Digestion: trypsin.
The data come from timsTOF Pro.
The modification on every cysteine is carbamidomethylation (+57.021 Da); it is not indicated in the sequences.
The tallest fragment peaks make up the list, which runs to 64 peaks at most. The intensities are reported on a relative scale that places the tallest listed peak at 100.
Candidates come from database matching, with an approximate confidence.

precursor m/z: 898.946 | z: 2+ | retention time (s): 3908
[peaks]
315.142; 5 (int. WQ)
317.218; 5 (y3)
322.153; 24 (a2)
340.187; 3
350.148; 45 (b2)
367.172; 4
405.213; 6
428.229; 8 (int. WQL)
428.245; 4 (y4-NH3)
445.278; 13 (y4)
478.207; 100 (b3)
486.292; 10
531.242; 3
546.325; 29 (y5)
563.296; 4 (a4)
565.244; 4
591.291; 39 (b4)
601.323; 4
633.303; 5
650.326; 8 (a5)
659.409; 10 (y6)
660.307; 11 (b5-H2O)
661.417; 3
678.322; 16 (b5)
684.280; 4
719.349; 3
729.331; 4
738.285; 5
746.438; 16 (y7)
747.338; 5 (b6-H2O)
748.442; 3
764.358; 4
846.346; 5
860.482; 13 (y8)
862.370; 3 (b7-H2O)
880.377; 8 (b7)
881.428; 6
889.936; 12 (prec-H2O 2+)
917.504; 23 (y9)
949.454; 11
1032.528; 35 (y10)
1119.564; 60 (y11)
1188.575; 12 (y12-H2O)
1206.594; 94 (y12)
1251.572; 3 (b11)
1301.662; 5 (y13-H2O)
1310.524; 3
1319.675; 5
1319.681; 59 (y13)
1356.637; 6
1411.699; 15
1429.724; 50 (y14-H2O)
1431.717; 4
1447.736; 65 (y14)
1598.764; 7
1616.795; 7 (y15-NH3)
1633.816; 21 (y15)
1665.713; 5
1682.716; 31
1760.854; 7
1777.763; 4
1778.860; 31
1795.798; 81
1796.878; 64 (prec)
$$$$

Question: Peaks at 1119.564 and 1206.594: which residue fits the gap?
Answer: The gap is 87.030, which matches serine (S), residue mass 87.032.

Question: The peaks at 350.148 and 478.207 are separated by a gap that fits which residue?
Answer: Taking the difference yields 128.059, in agreement with glutamine (Q), residue mass 128.059.

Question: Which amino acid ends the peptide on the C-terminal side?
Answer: K = lysine.

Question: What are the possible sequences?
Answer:
* YWQLSSDGNSLTQGIK: 0.99

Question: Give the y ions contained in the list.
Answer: y3, y4, y5, y6, y7, y8, y9, y10, y11, y12, y13, y14 and y15.

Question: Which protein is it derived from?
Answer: Transcobalamin II (A0A8C1R408, Cyprinus carpio), residues 405 to 420 (not unique: other genes encoding it, 4).